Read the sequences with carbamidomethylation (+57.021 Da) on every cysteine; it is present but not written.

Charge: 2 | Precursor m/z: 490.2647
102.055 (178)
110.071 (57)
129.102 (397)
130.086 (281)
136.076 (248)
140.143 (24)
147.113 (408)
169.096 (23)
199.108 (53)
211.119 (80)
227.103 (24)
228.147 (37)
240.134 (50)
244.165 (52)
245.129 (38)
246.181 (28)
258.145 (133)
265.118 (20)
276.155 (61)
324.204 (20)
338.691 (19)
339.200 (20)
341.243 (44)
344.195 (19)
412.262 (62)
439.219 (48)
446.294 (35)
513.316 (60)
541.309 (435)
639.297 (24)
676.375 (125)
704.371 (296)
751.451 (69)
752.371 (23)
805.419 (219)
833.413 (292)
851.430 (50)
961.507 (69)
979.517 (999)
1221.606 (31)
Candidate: ARIAEYEK
Posterior probability: 99%
Mods: none
Elemental formula: C43H70N12O14
Calculated mass: 978.5134 Da
Share of listed intensity explained: 85%
Backbone bonds with an ion: 6 of 7
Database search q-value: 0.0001
Protein: ATP synthase subunit d, mitochondrial (atp5pd, Q6PC77)
Protein positions: 110-117
Protein's organism: Danio rerio
Precursor neutral mass: 978.515 Da
Peak assignments: immonium E at 102.055, y1-H2O+ at 129.102, y1-NH3+ at 130.086, immonium Y at 136.076, y1+ at 147.113, b2-NH3+ at 211.119, b2+ at 228.147, y2-H2O+ at 258.145, y2+ at 276.155, b3-NH3+ at 324.204, b4+ at 412.262, y3+ at 439.219, a5+ at 513.316, b5+ at 541.309, y5+ at 639.297, a6+ at 676.375, b6+ at 704.371, a7+ at 805.419, b7+ at 833.413, p+ at 979.517

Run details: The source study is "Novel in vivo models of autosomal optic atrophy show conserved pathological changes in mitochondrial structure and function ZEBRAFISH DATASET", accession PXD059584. Species sampled: Danio rerio. Recorded for this sample: material: larval heads. Proteolysis was carried out with trypsin. Recorded on Q Exactive. The software merged each recognised isotope cluster into one peak at charge 1.